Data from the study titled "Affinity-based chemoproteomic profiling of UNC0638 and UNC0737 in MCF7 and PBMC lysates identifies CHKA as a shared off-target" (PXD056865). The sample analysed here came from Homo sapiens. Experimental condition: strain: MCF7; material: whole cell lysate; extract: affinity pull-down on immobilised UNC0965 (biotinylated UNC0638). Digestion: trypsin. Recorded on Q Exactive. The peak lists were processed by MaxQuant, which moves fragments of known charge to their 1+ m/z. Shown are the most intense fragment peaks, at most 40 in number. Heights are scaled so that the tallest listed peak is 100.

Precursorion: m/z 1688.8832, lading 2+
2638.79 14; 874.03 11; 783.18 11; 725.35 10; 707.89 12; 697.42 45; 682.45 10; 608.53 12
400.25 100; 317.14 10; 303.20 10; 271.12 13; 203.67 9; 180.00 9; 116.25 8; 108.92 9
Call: GMAPYGPLAASSLLSQQYAASLGLGAGFPSIPVGK
Reliability: 60%
Also possible: something else - 40%
Peak annotations:
303.20	y3
400.25	y4
697.42	y7